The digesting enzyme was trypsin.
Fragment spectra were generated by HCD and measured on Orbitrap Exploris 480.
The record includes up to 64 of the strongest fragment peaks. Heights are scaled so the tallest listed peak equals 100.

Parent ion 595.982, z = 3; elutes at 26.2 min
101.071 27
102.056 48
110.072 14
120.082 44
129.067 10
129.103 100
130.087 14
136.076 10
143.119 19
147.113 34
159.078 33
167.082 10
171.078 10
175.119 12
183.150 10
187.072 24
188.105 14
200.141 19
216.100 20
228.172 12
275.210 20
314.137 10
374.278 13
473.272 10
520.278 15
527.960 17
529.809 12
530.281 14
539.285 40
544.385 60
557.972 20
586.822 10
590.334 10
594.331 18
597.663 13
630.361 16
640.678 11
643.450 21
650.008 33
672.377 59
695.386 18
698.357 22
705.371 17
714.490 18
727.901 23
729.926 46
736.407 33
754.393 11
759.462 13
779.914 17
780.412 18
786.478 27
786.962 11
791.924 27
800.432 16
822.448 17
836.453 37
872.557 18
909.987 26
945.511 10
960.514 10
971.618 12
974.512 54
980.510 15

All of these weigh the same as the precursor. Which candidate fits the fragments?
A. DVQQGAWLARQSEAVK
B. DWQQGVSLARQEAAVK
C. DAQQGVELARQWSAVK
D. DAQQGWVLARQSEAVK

Candidate C.

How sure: confident, 99%
Fragment matches:
* 129.103 = y1-H2O
* 672.377 = y12²⁺
* 102.056 = imm. E
* 147.113 = y1
* 159.078 = a2
* 736.407 = y13²⁺
* 101.071 = imm. Q
* 791.924 = y14-NH3²⁺
* 187.072 = b2
* 727.901 = y13-NH3²⁺
* 594.331 = y10²⁺
* 800.432 = y14²⁺
* 130.087 = y1-NH3
* 228.172 = y2-H2O
* 529.809 = y9²⁺
* 590.334 = y5
* 473.272 = y8²⁺